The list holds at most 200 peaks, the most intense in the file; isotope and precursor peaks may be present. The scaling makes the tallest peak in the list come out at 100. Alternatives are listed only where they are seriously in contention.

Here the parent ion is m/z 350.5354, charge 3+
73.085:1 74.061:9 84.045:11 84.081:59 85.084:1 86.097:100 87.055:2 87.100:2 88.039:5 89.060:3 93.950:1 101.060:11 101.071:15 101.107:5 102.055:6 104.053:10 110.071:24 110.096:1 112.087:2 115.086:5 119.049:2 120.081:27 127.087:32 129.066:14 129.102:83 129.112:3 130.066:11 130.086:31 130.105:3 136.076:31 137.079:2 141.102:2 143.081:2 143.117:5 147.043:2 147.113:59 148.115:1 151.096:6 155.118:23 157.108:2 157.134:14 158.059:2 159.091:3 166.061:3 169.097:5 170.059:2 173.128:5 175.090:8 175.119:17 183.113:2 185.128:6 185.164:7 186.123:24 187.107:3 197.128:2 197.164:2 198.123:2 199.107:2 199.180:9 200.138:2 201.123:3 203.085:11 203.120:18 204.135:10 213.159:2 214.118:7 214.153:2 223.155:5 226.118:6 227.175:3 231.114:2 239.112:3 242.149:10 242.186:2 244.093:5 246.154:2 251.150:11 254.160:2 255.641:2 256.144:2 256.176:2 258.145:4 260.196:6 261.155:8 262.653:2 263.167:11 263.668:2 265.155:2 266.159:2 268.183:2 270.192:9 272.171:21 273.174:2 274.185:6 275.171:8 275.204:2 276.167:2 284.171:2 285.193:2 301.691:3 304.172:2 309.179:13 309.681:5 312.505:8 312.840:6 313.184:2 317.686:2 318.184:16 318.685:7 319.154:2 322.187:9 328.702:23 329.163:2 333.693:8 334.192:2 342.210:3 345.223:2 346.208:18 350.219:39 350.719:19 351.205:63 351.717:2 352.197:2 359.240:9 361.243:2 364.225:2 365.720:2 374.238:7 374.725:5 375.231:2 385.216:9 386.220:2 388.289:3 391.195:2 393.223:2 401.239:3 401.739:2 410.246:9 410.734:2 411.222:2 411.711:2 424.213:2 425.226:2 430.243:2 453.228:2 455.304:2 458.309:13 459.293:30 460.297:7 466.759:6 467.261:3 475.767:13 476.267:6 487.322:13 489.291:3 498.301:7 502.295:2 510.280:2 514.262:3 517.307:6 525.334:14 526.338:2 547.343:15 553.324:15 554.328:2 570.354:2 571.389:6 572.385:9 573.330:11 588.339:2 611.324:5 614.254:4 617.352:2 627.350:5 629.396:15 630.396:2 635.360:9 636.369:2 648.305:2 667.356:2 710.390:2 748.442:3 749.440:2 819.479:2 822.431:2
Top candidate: VMALHITHK (prob. 0.99)
Modifications: none; Chemical formula: C47H80N14O11S; Matched intensity: 36%; Bond coverage: 8 of 8; Order not fixed by the main ion series: none
Peak labels:
y1++: 74.06
imm K-NH3: 84.08
imm K-NH3 iso1: 85.08
imm L/I: 86.10
imm L/I iso1: 87.10
imm K: 101.11
imm M: 104.05
imm H: 110.07
y1-H2O+: 129.10
y1-NH3+: 130.09
y1+: 147.11
y1+ iso1: 148.12
a2+: 203.12
b2+: 231.11
y2-H2O+: 266.16
y2+: 284.17
y5-H2O++: 309.18
y5-H2O++ iso1: 309.68
y5++: 318.18
y5++ iso1: 318.69
int ALH: 322.19
int HIT: 352.20
y6-H2O++: 365.72
y6++: 374.73
y3+: 385.22
y3+ iso1: 386.22
y7-H2O++: 401.24
y7-H2O++ iso1: 401.74
y7++: 410.25
int MALH: 453.23
y8-H2O++: 466.76
y8-H2O++ iso1: 467.26
y8++: 475.77
y8++ iso1: 476.27
y4+: 498.30
y5-H2O+: 617.35
y5+: 635.36
y5+ iso1: 636.37
y6+: 748.44
y6+ iso1: 749.44
y7+: 819.48
Probably co-isolated: AGIIAGAK/2 at m/z 350.72, with b2+ 129.07, b3+ 242.15, y3+ 275.17, y4+ 346.21, y5+ 459.29, b7+ 554.33, y7+ 629.40

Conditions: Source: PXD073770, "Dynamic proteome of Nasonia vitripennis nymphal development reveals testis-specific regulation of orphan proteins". Sample source (organism): Nasonia vitripennis. The digesting enzyme was trypsin. Spectra were acquired on Q Exactive HF.